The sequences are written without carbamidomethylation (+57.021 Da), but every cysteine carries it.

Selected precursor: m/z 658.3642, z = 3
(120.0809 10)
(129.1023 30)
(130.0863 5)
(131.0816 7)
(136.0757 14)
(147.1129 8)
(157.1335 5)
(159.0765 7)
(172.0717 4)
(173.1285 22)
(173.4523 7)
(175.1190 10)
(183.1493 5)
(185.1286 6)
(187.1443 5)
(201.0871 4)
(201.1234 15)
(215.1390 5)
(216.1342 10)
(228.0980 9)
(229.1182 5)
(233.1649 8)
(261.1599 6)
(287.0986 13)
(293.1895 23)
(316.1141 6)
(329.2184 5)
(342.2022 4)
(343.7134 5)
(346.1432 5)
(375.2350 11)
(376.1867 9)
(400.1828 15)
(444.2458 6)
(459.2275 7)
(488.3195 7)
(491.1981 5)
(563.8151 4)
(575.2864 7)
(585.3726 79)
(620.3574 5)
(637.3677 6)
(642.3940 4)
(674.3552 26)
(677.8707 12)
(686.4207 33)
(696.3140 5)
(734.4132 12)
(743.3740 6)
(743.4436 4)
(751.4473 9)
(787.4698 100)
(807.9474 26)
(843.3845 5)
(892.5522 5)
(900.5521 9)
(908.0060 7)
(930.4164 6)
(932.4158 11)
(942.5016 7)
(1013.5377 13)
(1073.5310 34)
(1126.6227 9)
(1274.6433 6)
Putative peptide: GTSIFLDILANETHSVKK (prob. 0.99)
Chemical formula: C88H145N23O28
Monoisotopic mass: 1972.0629 Da
Mass error: +4.0 ppm
Share of listed intensity explained: 22%
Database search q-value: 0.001
Protein match: UDP-N-acetylglucosamine 4-epimerase (SMUL_2472, A0AA86AQ39)
Location: 104-121
Taxon: Sulfurospirillum multivorans
Order not shown by the fragments: G1-T2, S3-I4, N11-K17
Ion assignments: 120.0809 -> Imm-F | 129.1023 -> y1-H2O | 130.0863 -> y1-NH3 | 131.0816 -> a2 | 147.1129 -> y1 | 159.0765 -> b2 | 228.0980 -> b3-H2O | 563.8151 -> y10++ | 620.3574 -> y11++ | 677.8707 -> y12++ | 734.4132 -> y13++ | 807.9474 -> y14++ | 908.0060 -> y16++ | 942.5016 -> y8 | 1013.5377 -> y9 | 1126.6227 -> y10
Probably co-isolated: SKIDMVIGNDITTPISIR (3+), giving 175.1190 -> y1 | 216.1342 -> b2 | 329.2184 -> b3 | 375.2350 -> y3 | 444.2458 -> b4 | 488.3195 -> y4 | 575.2864 -> b5 | 585.3726 -> y5 | 674.3552 -> b6 | 686.4207 -> y6 | 787.4698 -> y7 | 900.5521 -> y8 | 1073.5310 -> b10

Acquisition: Species listed for the study: Sulfurospirillum multivorans and Sulfurospirillum cavolei NBRC 109482. Proteolysis was carried out with trypsin. Setup: Orbitrap Fusion, HCD.